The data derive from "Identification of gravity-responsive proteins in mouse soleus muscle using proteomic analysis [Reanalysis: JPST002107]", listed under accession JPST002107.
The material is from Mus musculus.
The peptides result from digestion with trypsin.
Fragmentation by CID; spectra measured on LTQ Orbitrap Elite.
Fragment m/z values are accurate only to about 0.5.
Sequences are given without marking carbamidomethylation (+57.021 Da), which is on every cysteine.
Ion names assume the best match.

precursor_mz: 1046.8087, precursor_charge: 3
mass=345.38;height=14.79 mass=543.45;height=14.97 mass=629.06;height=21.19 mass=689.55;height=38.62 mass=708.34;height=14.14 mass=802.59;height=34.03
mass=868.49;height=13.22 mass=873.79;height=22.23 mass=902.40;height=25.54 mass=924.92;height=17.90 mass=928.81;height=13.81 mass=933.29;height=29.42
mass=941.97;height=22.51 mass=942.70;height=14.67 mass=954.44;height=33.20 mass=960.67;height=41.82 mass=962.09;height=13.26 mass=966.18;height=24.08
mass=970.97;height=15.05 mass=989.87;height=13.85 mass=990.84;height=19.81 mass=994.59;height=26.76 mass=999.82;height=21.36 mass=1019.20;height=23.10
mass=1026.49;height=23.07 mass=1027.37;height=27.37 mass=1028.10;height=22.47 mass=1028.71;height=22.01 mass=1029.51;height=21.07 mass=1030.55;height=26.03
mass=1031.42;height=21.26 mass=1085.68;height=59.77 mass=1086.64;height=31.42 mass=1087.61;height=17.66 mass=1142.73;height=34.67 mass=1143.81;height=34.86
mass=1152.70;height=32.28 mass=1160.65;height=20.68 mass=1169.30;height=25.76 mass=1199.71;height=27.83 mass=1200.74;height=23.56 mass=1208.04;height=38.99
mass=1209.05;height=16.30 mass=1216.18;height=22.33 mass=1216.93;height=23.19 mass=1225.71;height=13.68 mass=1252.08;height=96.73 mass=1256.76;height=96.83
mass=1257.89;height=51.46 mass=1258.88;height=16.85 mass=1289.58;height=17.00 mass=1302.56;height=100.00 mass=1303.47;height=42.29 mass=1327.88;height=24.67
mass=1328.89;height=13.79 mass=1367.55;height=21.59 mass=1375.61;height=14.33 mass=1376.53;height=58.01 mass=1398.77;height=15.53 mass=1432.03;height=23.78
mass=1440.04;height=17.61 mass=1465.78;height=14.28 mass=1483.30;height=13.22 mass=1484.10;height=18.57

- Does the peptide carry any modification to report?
  None to report.

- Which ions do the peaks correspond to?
  345.38  y3
543.45  y5-H2O or y10++
629.06  y13++
689.55  y6
708.34  b6
802.59  y7
941.97  b17++
966.18  y20++
1030.55  y21++
1085.68  y10
1086.64  y10 isotope
1142.73  y11
1169.30  b23++
1199.71  y12
1200.74  y12 isotope
1216.18  y24++
1225.71  b24++
1252.08  y25++
1256.76  y13
1257.89  y13 isotope
1289.58  b25++
1302.56  y26++
1327.88  y14
1328.89  y14 isotope
1440.04  y28++
1465.78  b12

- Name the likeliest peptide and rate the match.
    MEQFTAQNEEEKTGGMAGGGPDALQTDGLR [99%]

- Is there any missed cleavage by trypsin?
  1 skipped, after K12.